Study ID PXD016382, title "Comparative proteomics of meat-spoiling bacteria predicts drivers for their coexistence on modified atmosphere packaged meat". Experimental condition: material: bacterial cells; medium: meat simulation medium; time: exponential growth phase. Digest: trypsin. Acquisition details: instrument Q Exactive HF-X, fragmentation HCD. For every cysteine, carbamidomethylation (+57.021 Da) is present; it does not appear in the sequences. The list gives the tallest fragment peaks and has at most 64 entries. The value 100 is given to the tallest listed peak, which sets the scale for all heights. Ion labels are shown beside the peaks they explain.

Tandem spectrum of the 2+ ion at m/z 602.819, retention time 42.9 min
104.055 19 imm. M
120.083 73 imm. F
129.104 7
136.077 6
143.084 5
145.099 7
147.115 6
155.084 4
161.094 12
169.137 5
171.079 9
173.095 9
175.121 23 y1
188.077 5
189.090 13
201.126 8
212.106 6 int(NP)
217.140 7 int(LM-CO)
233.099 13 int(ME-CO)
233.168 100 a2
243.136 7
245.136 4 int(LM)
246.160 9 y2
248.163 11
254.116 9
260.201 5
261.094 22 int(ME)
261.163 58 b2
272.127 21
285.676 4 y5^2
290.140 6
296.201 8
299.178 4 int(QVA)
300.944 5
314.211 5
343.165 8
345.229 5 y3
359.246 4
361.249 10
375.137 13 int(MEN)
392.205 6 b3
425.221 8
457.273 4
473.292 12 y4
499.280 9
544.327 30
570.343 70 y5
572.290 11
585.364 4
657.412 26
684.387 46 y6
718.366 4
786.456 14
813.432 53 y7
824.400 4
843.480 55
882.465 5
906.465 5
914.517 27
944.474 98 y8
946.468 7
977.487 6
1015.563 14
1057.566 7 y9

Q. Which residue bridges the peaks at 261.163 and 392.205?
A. The spacing comes out at 131.042. That corresponds to methionine (M), residue mass 131.040.

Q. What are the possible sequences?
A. FLMENPQVAR
Probability correct: 99%
Probable second peptide in the scan: TSTAGEIANAIR [z=2] - b2 189.090, b3 290.140, y3 359.246, y5 544.327, y6 657.412, y7 786.456, y8 843.480, y9 914.517, y10 1015.563